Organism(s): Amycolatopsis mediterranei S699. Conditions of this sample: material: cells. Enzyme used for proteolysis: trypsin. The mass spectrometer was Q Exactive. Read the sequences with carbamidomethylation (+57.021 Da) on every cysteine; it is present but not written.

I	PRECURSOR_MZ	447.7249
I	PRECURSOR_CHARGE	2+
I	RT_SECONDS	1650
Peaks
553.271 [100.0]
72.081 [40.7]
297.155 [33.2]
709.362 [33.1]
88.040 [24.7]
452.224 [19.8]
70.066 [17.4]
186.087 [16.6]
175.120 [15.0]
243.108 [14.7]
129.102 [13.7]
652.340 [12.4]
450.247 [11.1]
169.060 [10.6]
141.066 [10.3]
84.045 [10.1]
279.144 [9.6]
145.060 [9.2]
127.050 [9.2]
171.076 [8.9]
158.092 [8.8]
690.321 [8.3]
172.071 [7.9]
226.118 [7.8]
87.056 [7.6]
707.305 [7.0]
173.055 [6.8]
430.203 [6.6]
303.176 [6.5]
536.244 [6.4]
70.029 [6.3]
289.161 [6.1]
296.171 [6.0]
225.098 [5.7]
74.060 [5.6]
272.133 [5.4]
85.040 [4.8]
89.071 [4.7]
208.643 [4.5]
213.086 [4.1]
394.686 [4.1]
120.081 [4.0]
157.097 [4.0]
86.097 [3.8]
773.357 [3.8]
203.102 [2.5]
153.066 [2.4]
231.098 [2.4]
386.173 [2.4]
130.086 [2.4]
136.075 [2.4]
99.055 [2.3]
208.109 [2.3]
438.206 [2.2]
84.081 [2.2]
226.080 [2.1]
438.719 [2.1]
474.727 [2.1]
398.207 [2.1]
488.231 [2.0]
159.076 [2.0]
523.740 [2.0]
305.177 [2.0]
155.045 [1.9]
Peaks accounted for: 175.120 y1+ +R, 289.161 y2+ +N, 452.224 y3+ +Y, 553.271 y4+ +T, 652.340 y5+ +V, 709.362 y6+ +G, 186.087 b2+ +AN, 243.108 b3+ +G, 272.133 y2-NH3+, 536.244 y4-NH3+, 169.060 b2-NH3+, 225.098 b3-H2O+, 226.080 b3-NH3+, 158.092 a2+, 438.719 prec-H2O++, 129.102 internal GV-CO, 157.097 internal GV, 172.071 internal NG, 72.081 imm V, 74.060 imm T, 87.056 imm N, 136.075 imm Y
Proposed sequence: ANGVTYNR
Confidence: almost certain
Competing matches: none
Modifications: none
Formula: C37H59N13O13
Monoisotopic mass: 893.4355 Da
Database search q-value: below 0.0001
Source protein: Large ribosomal subunit protein bL20 (rplT, A0A9R0UBF7)
Location: 71-78
Measured neutral mass: 893.435 Da
Order taken from the database: A1-N2